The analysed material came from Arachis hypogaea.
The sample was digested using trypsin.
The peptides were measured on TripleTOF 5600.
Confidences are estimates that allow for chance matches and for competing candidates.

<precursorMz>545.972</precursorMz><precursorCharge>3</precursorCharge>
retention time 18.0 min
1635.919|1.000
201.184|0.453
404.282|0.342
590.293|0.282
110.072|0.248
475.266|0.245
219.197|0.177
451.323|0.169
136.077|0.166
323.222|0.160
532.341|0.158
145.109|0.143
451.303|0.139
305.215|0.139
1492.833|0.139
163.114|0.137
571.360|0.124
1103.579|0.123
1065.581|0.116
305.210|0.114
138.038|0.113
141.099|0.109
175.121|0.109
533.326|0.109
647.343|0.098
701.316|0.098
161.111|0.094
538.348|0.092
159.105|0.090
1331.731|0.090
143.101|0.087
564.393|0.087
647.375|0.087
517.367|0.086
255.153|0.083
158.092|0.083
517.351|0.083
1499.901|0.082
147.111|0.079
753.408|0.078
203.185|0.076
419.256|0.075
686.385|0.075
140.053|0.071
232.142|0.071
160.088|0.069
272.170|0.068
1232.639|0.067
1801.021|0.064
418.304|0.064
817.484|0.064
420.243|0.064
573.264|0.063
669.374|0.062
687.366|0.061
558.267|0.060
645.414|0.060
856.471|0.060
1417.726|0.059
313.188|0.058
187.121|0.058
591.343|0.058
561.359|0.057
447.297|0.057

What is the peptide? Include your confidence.
1. (itraq8)-VEGGFRDVISPR (0.99)

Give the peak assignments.
m/z 175.121: y1
m/z 272.170: y2
m/z 571.360: y5
m/z 686.385: y6
m/z 1103.579: y10
m/z 1232.639: y11
m/z 404.282: b1
m/z 533.326: b2
m/z 647.375: b4
m/z 1065.581: b7
m/z 158.092: y1-NH3
m/z 1635.919: precursor
m/z 305.215: intact tag

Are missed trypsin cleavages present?
Missed cleavage count: 1; located after R6.

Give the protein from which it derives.
Conarachin (Q647H1), residues 277 to 288; the same sequence is also encoded elsewhere (other genes: 1).

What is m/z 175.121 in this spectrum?
The peak at m/z 175.121 belongs to y1, i.e. the last residue (R), charge 1+.

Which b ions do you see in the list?
b1, b2, b4 and b7.